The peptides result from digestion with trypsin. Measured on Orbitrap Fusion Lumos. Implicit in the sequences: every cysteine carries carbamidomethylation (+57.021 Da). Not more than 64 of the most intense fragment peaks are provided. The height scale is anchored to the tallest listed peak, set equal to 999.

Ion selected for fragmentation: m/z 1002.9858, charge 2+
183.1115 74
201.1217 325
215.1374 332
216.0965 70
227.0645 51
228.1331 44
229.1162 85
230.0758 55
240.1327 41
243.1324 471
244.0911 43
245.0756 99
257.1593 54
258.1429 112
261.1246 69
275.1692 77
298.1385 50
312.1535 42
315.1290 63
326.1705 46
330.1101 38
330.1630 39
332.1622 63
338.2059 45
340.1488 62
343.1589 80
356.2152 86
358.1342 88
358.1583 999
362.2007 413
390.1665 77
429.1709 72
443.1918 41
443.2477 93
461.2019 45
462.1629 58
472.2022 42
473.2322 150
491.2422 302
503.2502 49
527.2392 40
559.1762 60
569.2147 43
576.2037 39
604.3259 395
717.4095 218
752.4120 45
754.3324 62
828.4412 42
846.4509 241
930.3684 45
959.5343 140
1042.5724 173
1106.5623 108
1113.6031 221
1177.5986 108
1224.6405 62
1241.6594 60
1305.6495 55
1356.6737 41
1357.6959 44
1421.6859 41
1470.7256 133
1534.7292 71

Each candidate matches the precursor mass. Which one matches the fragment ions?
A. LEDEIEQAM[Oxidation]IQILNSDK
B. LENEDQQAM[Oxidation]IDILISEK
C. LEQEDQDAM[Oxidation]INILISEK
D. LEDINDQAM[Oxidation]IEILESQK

Option D. Ion types: b and y; matched: 2 for A, 1 for B, 1 for C and 12 for D.

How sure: 99%
Identified fragments: 275.1692 y2, 362.2007 y3, 491.2422 y4, 604.3259 y5, 717.4095 y6, 846.4509 y7, 959.5343 y8, 1106.5623 y9, 1177.5986 y10, 1534.7292 y13, 243.1324 b2, 358.1583 b3, 257.1593 y2-H2O, 258.1429 y2-NH3, 473.2322 y4-H2O, 828.4412 y7-H2O, 1042.5724 y9-CH4SO, 1113.6031 y10-CH4SO, 1241.6594 y11-CH4SO, 1470.7256 y13-CH4SO, 340.1488 b3-H2O, 215.1374 a2, 330.1630 a3, 201.1217 internal DI-CO, 216.0965 internal SQ, 227.0645 internal ED-H2O, 228.1331 internal IN, 229.1162 internal DI, 230.0758 internal ND, 244.0911 internal DQ, 245.0756 internal ED, 261.1246 internal M[Oxidation]I, 315.1290 internal DQA, 332.1622 internal AM[Oxidation]I, 338.2059 internal IEI-H2O, 343.1589 internal DIN, 356.2152 internal IEI, 358.1342 internal NDQ, 390.1665 internal M[Oxidation]IE, 429.1709 internal NDQA, 443.2477 internal ILES, 461.2019 internal AM[Oxidation]IE, 462.1629 internal DQAM[Oxidation], 472.2022 internal EDIN, 503.2502 internal M[Oxidation]IEI